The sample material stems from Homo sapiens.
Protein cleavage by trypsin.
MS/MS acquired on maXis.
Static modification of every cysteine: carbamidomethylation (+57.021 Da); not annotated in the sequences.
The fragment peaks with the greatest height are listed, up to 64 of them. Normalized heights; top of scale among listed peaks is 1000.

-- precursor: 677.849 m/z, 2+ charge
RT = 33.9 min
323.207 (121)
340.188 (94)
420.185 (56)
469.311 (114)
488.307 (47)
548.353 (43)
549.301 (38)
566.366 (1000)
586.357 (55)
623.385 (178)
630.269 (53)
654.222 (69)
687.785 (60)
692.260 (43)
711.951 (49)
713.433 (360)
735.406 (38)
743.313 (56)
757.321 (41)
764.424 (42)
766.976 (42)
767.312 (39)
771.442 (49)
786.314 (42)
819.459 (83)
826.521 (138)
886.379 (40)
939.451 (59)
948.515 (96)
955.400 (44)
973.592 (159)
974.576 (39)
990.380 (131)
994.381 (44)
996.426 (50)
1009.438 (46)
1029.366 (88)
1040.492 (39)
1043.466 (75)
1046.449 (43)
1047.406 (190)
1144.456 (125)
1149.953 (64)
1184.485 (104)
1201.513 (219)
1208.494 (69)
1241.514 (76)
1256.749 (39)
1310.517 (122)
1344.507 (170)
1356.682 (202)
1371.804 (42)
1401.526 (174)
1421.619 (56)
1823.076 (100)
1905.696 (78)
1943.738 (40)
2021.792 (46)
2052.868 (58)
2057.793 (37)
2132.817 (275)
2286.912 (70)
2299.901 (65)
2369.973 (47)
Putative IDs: {"RRRPGCYAYR": "90%"}
Modifications: only the fixed ones
Chemical formula: C57H91N23O14S
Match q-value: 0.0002
Source protein: Myogenesis-regulating glycosidase (MYORG, Q6NSJ0)
Location: 15-24
Species: Homo sapiens
Neutral mass: 1353.683 Da
Order taken from the database: C6-R10
Fragment matches: 566.366 [b4], 623.385 [b5], 469.311 [b3], 548.353 [b4-H2O], 886.379 [y7]